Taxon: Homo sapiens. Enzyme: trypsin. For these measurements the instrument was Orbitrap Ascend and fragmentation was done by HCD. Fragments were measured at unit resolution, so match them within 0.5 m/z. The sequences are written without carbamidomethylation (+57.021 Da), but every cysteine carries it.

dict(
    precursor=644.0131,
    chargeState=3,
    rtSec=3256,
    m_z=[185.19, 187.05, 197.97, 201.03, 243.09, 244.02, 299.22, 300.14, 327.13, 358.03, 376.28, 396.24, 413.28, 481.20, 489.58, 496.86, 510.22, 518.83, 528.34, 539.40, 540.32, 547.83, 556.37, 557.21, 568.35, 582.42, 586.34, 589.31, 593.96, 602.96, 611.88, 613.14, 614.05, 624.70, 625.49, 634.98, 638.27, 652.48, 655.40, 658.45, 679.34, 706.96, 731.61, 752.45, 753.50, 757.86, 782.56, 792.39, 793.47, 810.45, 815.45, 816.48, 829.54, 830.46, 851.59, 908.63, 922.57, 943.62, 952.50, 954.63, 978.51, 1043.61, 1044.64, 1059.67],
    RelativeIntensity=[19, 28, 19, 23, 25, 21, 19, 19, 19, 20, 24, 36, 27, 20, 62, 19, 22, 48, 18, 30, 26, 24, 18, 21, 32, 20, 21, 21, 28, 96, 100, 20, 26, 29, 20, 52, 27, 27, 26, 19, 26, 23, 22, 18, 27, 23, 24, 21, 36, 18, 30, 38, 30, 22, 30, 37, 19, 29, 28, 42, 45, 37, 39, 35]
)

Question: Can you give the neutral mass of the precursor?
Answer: From (m/z − 1.00728) × 3 we get 1929.017 Da.

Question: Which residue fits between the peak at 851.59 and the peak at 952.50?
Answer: The distance between the peaks is 100.91, which fits the residue mass of threonine (T), 101.05.

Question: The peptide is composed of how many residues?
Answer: Residues: 17.

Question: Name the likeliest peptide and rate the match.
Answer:
1. FLR[Label:13C(6)15N(4)]EPVVTPQDLEGPGR[Label:13C(6)15N(4)] (0.99)

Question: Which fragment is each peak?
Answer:
- y1, 185.19
- y4, 396.24
- y7, 753.50
- y9, 978.51
- y9++, 489.58
- b4, 556.37
- b7, 851.59
- b8, 952.50
- b2-H2O, 243.09
- a4, 528.34
- b6 or y14++, 752.45

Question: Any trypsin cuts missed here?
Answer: It has none.

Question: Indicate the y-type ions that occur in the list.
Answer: y1, y4, y7 and y9.

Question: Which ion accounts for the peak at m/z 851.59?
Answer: The signal at m/z 851.59 is annotated b7: the first 7 residues (FLREPVV), charge 1+.

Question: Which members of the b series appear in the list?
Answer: b4, b7 and b8.